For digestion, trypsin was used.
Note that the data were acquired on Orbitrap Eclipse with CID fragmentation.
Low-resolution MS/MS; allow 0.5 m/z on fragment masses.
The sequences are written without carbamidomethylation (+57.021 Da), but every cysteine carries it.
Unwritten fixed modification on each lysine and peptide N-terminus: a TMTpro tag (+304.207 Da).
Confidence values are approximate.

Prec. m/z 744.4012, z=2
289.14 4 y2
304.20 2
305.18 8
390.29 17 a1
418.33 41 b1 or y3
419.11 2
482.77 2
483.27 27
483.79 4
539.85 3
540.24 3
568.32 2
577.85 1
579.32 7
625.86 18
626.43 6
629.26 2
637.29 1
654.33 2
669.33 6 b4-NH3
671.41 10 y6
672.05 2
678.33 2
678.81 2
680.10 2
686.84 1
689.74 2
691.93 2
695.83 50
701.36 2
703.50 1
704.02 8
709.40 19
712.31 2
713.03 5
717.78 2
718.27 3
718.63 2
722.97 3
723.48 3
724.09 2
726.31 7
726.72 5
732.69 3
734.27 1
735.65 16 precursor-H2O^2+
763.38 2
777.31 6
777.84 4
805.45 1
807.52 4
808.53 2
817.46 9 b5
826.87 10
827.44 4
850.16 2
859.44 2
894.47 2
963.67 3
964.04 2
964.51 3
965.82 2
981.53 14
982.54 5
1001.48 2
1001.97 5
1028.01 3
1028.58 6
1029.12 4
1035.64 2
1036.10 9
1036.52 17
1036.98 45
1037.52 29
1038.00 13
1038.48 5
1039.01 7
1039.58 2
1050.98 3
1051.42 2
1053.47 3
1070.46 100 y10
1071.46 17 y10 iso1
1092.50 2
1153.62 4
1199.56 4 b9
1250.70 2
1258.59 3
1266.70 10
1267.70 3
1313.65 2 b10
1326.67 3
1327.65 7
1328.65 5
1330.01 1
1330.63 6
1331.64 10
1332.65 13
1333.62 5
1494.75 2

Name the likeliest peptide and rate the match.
{"IPNGMPGVENR": "98%"}